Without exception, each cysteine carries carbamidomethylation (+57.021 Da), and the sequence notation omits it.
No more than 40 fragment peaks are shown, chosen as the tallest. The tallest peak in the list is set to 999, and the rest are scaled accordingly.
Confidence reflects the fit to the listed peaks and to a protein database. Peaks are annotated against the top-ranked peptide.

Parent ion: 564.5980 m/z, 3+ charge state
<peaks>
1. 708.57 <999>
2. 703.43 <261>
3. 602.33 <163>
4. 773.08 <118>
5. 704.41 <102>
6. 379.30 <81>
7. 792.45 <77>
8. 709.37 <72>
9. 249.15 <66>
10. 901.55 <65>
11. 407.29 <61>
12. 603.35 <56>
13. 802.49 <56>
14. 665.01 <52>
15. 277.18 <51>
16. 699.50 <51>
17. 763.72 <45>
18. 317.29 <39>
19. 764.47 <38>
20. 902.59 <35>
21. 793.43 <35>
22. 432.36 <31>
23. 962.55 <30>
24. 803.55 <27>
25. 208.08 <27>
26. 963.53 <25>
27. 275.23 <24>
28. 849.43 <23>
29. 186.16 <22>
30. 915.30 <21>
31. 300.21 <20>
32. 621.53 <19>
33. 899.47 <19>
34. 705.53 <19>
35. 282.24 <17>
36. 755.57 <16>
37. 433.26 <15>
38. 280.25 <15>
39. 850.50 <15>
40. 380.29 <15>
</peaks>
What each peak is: 275.23 (y2 +KK); 665.01 (y11^2); 708.57 (y12^2 +S); 773.08 (y13^2 +E); 277.18 (b2 +FE); 249.15 (a2)
First choice: FESSTEFTFDPEKK (very high, 99%)
Precursor mass error: -0.3 ppm
Bond coverage: 4 of 13
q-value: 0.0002
Residues the ladder does not order: S4-E12

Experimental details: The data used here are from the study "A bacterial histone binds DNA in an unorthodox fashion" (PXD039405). Conditions of this sample: organism: Bdellovibrio bacteriovorus; material: cells; extract: sucrose gradient top fraction (soluble cytosolic proteins); method: LTQ Orbitrap Velos, CID, 120 min stepped gradient. Digestion of the proteins employed trypsin. The technique used to fragment the peptides was CID. Fragment tolerance: 0.5 m/z.